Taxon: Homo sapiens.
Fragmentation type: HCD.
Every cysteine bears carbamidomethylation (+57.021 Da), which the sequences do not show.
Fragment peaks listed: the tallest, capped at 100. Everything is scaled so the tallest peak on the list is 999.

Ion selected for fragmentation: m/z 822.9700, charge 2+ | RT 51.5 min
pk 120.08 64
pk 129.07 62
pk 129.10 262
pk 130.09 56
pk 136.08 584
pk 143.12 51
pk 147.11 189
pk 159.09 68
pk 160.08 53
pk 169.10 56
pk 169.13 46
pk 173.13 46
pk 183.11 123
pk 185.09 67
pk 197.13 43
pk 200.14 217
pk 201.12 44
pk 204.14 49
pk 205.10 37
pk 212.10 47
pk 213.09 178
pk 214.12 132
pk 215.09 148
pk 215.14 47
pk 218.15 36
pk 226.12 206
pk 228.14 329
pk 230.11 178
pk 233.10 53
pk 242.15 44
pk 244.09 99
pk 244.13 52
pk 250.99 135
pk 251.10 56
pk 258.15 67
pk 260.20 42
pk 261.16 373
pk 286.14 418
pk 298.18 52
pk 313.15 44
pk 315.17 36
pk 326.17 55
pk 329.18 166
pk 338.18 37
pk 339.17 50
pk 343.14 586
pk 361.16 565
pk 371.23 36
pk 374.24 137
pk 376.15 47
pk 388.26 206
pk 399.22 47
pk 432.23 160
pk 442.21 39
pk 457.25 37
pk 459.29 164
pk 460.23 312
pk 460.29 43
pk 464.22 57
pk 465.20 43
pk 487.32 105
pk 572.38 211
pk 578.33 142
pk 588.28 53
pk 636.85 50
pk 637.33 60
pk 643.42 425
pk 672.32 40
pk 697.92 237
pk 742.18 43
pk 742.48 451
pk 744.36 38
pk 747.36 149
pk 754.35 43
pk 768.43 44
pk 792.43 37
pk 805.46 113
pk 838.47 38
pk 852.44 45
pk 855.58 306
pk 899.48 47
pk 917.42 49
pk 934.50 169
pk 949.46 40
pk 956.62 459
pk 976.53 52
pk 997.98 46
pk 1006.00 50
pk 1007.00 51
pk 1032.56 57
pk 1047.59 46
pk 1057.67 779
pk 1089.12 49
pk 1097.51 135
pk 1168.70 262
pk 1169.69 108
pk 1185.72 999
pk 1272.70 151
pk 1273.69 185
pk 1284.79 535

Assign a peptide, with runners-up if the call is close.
{"MTQVQTTLVALAGLAK": 0.99}

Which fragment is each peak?
  129.07 int AG
  129.10 y_1-H2O
  130.09 y_1-NH3
  147.11 y_1
  197.13 int TL-H2O
  200.14 y_2-H2O
  201.12 y_2-NH3
  205.10 a_2
  212.10 int TQ-H2O
  215.09 b_2-H2O
  215.14 int TL
  218.15 y_2
  228.14 int QV
  230.11 int TQ
  233.10 b_2
  242.15 int LAG
  329.18 int TQV
  343.14 b_3-H2O
  361.16 b_3
  371.23 y_4-NH3
  388.26 y_4
  432.23 a_4
  442.21 b_4-H2O
  459.29 y_5
  460.23 b_4
  572.38 y_6
  588.28 b_5
  643.42 y_7
  697.92 y_14-H2O^2+
  742.48 y_8
  855.58 y_9
  956.62 y_10
  1057.67 y_11
  1168.70 y_12-NH3
  1185.72 y_12
  1284.79 y_13

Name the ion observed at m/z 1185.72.
m/z 1185.72 is y_12: the last 12 residues (QTTLVALAGLAK), charge 1+.

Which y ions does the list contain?
y1, y2, y4, y5, y6, y7, y8, y9, y10, y11, y12 and y13.

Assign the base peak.
That's y_12 at m/z 1185.72, in other words the last 12 residues (QTTLVALAGLAK), charge 1+.

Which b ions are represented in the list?
b2, b3, b4 and b5.